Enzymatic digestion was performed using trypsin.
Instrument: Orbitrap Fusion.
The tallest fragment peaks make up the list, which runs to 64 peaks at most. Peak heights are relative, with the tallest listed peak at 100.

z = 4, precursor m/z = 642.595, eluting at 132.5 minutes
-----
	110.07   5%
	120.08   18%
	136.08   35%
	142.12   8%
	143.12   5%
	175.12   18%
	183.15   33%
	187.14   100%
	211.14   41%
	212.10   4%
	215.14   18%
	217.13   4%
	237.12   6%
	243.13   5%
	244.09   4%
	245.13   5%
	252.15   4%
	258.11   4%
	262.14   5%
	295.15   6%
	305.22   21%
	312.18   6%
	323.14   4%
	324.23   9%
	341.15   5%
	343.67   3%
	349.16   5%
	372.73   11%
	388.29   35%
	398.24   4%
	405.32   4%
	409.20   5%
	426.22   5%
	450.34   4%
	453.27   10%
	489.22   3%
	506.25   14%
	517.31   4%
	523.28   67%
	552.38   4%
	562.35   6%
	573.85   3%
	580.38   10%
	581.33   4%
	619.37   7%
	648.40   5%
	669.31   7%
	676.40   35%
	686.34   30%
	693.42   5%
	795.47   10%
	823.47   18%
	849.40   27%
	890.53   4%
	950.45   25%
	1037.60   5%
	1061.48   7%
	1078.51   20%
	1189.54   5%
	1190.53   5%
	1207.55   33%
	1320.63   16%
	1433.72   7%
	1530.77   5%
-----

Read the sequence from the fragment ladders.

With a charge of 4+, the precursor at m/z 642.595 amounts to 2566.351 Da as a neutral molecule.

With water plus a proton (19.018) as the starting point, the y ladder from the C-terminus reads:
y1 175.12: +156.10 = R
y2 312.18: +137.06 = H
y3 426.22: +114.04 = N
y4 523.28: +97.06 = P
y5 686.34: +163.06 = Y
y6 849.40: +163.06 = Y
y7 950.45: +101.05 = T
y8 1078.51: +128.06 = Q
y9 1207.55: +129.04 = E
y10 1320.63: +113.08 = L/I
y11 1433.72: +113.09 = L/I
y12 1530.77: +97.05 = P
MH+ exceeds the last y ion by 1036.59, corresponding to unidentified residues

b ladder (N-terminus first), start = proton (1.007):
b2 215.14: +214.13 = possibly L/I + T
b ion 890.53: +675.39 = unidentified residues
b ion 1037.60: +147.07 = F

Result: {214.13}{675.39}FPLLEQTYYPNHR, incomplete where a mass is shown. Read L as L or I.

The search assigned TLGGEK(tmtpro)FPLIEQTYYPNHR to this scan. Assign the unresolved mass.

214.13 Da is TL, whose residues add up to 214.132.
675.39 Da is GGEK(tmtpro), whose residues add up to 675.388.
Peptide mass: 2566.350 Da (calculated).

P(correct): 99%
Peaks accounted for:
175.12	y(1)+
312.18	y(2)+
426.22	y(3)+
523.28	y(4)+
262.14	y(4)++
686.34	y(5)+
343.67	y(5)++
849.40	y(6)+
950.45	y(7)+
1078.51	y(8)+
1207.55	y(9)+
1320.63	y(10)+
1433.72	y(11)+
1530.77	y(12)+
215.14	b(2)+
890.53	b(6)+
1037.60	b(7)+
295.15	y(2)-NH3+
409.20	y(3)-NH3+
506.25	y(4)-NH3+
669.31	y(5)-NH3+
1061.48	y(8)-NH3+
1189.54	y(9)-H2O+
1190.53	y(9)-NH3+
187.14	a(2)+
183.15	int PL-CO
211.14	int PL
212.10	int PN
217.13	int FP-CO
243.13	int IE
244.09	int GGE
245.13	int FP
258.11	int EQ
324.23	int PLI
349.16	int PNH
453.27	int PLIE
552.38	int K(tmtpro)F-CO
562.35	int EK(tmtpro)
580.38	int K(tmtpro)F
581.33	int PLIEQ
619.37	int GEK(tmtpro)
676.40	int GGEK(tmtpro)
110.07	Imm-H
120.08	Imm-F
136.08	Imm-Y
305.22	whole tag